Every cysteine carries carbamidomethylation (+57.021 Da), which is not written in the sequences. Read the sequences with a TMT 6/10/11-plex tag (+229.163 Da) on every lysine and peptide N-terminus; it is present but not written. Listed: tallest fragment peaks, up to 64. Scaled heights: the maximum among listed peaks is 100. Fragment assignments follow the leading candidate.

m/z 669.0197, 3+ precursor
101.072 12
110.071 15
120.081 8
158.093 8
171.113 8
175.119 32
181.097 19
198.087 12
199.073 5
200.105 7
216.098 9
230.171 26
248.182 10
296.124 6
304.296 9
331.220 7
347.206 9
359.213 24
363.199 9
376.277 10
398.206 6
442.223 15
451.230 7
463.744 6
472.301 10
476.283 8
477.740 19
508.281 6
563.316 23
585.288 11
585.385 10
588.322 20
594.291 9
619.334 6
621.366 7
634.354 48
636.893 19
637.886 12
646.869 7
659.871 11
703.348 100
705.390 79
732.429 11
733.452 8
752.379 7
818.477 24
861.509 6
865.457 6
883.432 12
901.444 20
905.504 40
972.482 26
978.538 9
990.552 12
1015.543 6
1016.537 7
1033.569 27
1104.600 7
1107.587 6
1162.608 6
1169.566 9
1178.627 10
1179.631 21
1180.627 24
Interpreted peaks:
| m/z | ion |
|---|---|
| 101.072 | immonium Q |
| 158.093 | y1-NH3 |
| 175.119 | y1 |
| 198.087 | int QS-H2O |
| 200.105 | int AQ |
| 216.098 | int QS |
| 230.171 | intact tag |
| 331.220 | a1 |
| 359.213 | b1 |
| 363.199 | y3 |
| 398.206 | int PTAQ |
| 476.283 | y4 |
| 508.281 | y10-H2O 2+ |
| 563.316 | y5 |
| 588.322 | b3 |
| 634.354 | y6 |
| 703.348 | b4 |
| 705.390 | y7 |
| 818.477 | y8 |
| 883.432 | b6-H2O |
| 901.444 | b6 |
| 905.504 | y9 |
| 972.482 | b7 |
| 1015.543 | y10-H2O |
| 1016.537 | y10-NH3 |
| 1033.569 | y10 |
| 1104.600 | y11 |
| 1169.566 | b9-H2O |
Proposed peptide: ETQDPTAQSLAASLSTR
Assignment confidence: 99%
Modifications: only the fixed ones | Molecular formula: C80[13C]4H142N23[15N]O32 | Calculated monoisotopic mass: 2004.0327 Da | Precursor mass error: +2.3 ppm | Share of listed intensity explained: 62% | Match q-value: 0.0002

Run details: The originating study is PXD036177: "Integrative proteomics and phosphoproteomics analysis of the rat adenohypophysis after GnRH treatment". Species sampled: Rattus norvegicus. Conditions of this sample: material: adenohypophysis; multiplexed conditions: negative control and GnRH (gonadorelin) treated. Protease: trypsin. Which instrument and fragmentation? Q Exactive HF and HCD.